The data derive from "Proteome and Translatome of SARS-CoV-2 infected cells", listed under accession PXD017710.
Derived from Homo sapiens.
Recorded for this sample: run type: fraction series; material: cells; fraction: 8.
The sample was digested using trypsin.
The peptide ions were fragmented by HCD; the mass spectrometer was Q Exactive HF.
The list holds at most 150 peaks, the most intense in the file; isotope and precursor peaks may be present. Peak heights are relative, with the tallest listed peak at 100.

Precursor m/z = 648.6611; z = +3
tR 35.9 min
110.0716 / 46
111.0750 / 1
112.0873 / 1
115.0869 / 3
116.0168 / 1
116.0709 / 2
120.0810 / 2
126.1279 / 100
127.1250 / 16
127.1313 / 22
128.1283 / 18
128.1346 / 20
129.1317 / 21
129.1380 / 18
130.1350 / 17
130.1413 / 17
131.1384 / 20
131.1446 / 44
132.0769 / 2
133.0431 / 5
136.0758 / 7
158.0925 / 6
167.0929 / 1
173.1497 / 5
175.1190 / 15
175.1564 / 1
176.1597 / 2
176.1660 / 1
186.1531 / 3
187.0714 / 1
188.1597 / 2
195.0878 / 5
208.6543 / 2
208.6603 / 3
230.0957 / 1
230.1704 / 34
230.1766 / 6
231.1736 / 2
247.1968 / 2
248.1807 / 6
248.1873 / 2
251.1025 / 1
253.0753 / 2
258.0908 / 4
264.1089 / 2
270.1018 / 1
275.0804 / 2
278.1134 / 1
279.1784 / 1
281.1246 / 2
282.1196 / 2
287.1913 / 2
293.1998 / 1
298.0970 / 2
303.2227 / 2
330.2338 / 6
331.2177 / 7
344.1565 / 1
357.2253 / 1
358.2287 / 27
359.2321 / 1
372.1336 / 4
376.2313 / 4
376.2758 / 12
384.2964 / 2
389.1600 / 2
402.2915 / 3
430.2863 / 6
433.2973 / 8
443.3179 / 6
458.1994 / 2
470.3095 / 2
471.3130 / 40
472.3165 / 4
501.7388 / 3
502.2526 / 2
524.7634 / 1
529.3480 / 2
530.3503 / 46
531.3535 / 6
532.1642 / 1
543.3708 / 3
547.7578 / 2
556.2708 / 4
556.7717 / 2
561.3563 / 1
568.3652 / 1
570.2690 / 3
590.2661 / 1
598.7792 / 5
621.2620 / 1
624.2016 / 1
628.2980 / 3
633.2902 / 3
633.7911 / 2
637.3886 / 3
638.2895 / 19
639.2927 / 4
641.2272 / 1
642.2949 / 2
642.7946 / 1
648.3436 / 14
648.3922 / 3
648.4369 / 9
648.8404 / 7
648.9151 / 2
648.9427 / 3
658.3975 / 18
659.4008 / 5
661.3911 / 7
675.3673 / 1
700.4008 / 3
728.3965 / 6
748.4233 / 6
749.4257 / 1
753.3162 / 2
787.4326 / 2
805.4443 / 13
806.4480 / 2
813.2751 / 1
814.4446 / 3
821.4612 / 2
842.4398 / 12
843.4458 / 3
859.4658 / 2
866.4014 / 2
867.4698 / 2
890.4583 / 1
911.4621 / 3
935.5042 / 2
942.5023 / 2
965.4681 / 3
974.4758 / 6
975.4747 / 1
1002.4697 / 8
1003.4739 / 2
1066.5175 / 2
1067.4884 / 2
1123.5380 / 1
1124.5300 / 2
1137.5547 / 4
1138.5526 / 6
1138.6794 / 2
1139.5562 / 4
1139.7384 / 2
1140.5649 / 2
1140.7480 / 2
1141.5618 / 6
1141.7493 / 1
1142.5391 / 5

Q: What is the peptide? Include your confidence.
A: [+229.1629]-QLPC[+57.0215]NC[+57.0215]HGSMPGK[+229.1629] [99%]

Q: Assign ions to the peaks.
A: imm. H at 110.0716; imm. H 13C at 111.0750; reporter ion at 126.1279; reporter ion at 127.1250; reporter ion at 127.1313; reporter ion at 128.1283; reporter ion at 128.1346; reporter ion at 129.1317; reporter ion at 129.1380; reporter ion at 130.1350; reporter ion at 130.1413; reporter ion at 131.1384; reporter ion at 131.1446; imm. C(cam) at 133.0431; int. HG-CO at 167.0929; int. HG at 195.0878; int. PC[+57.0215]-CO at 230.0957; cleaved tag at 230.1704; cleaved tag 13C at 231.1736; int. PC[+57.0215] at 258.0908; int. HGS-H2O at 264.1089; int. C[+57.0215]H-CO at 270.1018; int. C[+57.0215]N at 275.0804; int. HGS at 282.1196; int. C[+57.0215]H at 298.0970; a1 at 330.2338; b1 at 358.2287; b1 13C at 359.2321; int. PC[+57.0215]N at 372.1336; y1 at 376.2758; y2 at 433.2973; a2 at 443.3179; b2 at 471.3130; b2 13C at 472.3165; y3 at 530.3503; y3 13C at 531.3535; int. PC[+57.0215]NC[+57.0215] at 532.1642; b3 at 568.3652; b7++ at 570.2690; b8-NH3++ at 590.2661; b8++ at 598.7792; b9-H2O++ at 633.2902; b9-H2O++ 13C at 633.7911; b9++ at 642.2949; b9++ 13C at 642.7946; y4 at 661.3911; a4 at 700.4008; b4 at 728.3965; y5 at 748.4233; y5 13C at 749.4257; y6-H2O at 787.4326; y6 at 805.4443; y6 13C at 806.4480; a5 at 814.4446; b5 at 842.4398; b5 13C at 843.4458; y7 at 942.5023; a6 at 974.4758; a6 13C at 975.4747; b6 at 1002.4697; b6 13C at 1003.4739

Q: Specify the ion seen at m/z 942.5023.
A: m/z 942.5023 is labelled y7, which refers to the last 7 residues (HGSMPGK), charge 1+.

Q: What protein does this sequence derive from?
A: tRNA (guanine(27)-N(2))-dimethyltransferase (TRMT1L, Q7Z2T5), residues 510 to 522.